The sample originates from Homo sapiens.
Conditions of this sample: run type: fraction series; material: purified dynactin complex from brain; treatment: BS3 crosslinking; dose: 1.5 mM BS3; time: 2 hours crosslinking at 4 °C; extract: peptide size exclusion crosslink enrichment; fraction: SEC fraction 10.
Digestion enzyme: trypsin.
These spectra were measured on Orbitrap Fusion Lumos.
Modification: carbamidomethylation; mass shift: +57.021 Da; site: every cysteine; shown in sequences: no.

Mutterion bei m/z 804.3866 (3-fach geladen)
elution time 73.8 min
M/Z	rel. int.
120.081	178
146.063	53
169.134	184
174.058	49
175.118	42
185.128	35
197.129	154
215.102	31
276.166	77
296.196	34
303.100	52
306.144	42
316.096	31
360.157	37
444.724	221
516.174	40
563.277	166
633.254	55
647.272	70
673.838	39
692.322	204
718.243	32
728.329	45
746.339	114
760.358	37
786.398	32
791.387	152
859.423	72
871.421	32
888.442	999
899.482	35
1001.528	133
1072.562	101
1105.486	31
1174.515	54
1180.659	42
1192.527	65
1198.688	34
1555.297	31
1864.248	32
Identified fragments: y1 at 175.118; y2 at 276.166; y5 at 563.277; y6 at 692.322; y7 at 791.387; y8 at 888.442; y8 2+ at 444.724; y9 at 1001.528; y10 at 1072.562; b2 at 215.102; b6 at 633.254; b7 at 746.339; b8 at 859.423; b10 at 1105.486; b11 at 1192.527; y8-NH3 at 871.421; b7-H2O at 728.329; b11-H2O at 1174.515; internal-PV-CO at 169.134; internal-AL at 185.128; internal-PV at 197.129; internal-SFA at 306.144; internal-IMD at 360.157; immonium F at 120.081
Putative peptide: VDGETMIIMDSFALPVEGTETR - almost certain, 99%
Molecular formula: C103H167N25O37S2 | Share of listed intensity explained: 83% | Bonds covered: 14 of 21 | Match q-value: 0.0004 | From protein: COP9 signalosome complex subunit 5 (COPS5, Q92905) | Species: Homo sapiens | Neutral mass: 2410.138 Da | Stretches of unproven order: V1-D2, G3-M6, M9-D10, G18-E20